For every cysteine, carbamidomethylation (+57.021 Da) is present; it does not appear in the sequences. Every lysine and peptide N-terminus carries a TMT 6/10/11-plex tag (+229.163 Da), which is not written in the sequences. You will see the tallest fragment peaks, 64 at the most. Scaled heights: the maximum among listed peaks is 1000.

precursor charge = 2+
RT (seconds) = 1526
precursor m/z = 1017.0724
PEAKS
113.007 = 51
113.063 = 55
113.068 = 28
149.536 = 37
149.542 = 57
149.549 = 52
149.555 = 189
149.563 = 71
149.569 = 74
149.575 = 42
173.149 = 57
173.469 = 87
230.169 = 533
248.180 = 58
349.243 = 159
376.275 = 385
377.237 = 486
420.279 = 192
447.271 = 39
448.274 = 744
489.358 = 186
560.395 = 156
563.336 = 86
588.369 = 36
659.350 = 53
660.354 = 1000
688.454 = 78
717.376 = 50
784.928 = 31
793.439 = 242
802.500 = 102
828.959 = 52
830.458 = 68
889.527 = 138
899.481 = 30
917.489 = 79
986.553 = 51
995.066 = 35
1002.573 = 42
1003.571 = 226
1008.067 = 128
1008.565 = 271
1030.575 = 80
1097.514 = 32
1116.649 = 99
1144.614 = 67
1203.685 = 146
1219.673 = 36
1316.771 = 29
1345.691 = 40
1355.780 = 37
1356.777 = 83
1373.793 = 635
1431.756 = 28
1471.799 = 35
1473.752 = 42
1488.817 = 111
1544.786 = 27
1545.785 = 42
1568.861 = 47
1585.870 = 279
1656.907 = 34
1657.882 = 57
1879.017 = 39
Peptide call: FAPN(+0.98)GLSINSNQALK
Confidence: high
Alternatives: nothing close
Modified residues: deamidation on N4
Molecular formula: C85[13C]8H151N21[15N]2O27
Monoisotopic mass: 2032.1359 Da
Mass error: -2.8 ppm
Intensity explained: 85%
Bond coverage: 14 of 14
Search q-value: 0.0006
From protein: Uncharacterized protein (CTHT_0020030, G0S382)
Position in protein: 78-92
Stretches of unproven order: none
Peaks accounted for: 660.354 b4, 448.274 b2, 1373.793 y11, 230.169 tag ion, 377.237 b1, 376.275 y1, 1585.870 y13, 1008.565 p-NH3(2+), 793.439 y13(2+), 1003.571 y7, 420.279 a2, 489.358 y2, 349.243 a1, 560.395 y3, 1203.685 y9, 889.527 y6, 1008.067 p-H2O(2+), 1488.817 y12, 802.500 y5, 1116.649 y8, 1356.777 y11-NH3, 1030.575 b8, 917.489 b7, 688.454 y4, 830.458 b6, 1144.614 b9, 1657.882 b14, 828.959 y14(2+), 986.553 y7-NH3, 717.376 b5, 1545.785 b13 13C, 1473.752 b12, 1002.573 a8, 1345.691 b11, 1355.780 y11-H2O, 1471.799 y12-NH3, 1656.907 y14, 784.928 y13-NH3(2+), 899.481 b7-H2O, 1316.771 y10, 1544.786 b13

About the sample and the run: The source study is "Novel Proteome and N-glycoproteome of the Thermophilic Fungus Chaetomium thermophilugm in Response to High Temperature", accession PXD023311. Derived from Thermochaetoides thermophila. Experimental condition: strain: CGMCC 3.17990; material: mycelium; medium: CCM medium; time: 3 days growth; temperature: 30, 50 and 55 °C mixed in one TMT set; fraction: 13. Enzymatic digestion was performed using trypsin. Tandem mass spectra were obtained on Q Exactive Plus by means of HCD fragmentation.